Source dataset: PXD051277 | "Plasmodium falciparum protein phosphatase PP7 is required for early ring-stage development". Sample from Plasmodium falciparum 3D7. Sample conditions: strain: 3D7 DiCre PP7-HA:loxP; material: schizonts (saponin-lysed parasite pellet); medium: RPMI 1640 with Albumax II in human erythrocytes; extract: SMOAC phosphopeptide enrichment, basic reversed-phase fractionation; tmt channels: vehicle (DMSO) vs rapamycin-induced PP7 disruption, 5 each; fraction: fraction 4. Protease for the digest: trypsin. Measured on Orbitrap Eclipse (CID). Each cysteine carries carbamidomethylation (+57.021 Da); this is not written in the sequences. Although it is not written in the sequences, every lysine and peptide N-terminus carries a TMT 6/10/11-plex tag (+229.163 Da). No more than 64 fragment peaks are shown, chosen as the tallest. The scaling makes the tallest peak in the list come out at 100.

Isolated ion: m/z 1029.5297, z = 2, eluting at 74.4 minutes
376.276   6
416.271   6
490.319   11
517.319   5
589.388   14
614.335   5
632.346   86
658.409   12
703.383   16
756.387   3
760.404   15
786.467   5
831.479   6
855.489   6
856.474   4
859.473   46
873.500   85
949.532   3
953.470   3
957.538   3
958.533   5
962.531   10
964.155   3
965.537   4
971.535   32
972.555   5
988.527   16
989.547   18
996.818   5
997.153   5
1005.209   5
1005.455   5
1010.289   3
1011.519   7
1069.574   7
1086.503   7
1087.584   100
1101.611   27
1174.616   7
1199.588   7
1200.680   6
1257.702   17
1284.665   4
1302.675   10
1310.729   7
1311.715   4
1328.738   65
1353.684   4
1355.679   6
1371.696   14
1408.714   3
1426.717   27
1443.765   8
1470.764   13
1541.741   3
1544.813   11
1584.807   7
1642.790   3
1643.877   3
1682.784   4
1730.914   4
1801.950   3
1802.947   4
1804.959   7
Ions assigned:
y1 +K	376.276
y2 +N	490.319
y3 +V	589.388
y4 +S[+79.9663]	756.387
y7 +DSQ	1086.503
y8 +I	1199.588
y10 +GV	1355.679
y11 +A	1426.717
y12 +D	1541.741
y13 +T	1642.790
b2 +SV	416.271
b3 +T	517.319
b4 +D	632.346
b5 +A	703.383
b6 +G	760.404
b7 +V	859.473
b8 +I	972.555
b9 +D	1087.584
b10 +S	1174.616
b11 +Q	1302.675
b14 +S[+79.9663]VN	1682.784
y4-H3PO4	658.409
y5-H3PO4	786.467
y6-H3PO4	873.500
y6-H2O	953.470
y7-H3PO4	988.527
y8-H3PO4	1101.611
y9-H3PO4	1200.680
y10-H3PO4	1257.702
y11-H3PO4	1328.738
y11-H2O	1408.714
y12-H3PO4	1443.765
y13-H3PO4	1544.813
y14-H3PO4	1643.877
b4-H2O	614.335
b9-H2O	1069.574
b11-H2O	1284.665
b12-H3PO4	1371.696
b13-H3PO4	1470.764
b14-H3PO4	1584.807
a7	831.479
Peptide: SVTDAGVIDSQS[+79.9663]VNK
Estimated confidence: 99%
Monoisotopic mass: 2057.0448 Da; Intensity explained: 83%; Bond coverage: 13 of 14; Taxon: Plasmodium falciparum; Stretches of unproven order: S1-V2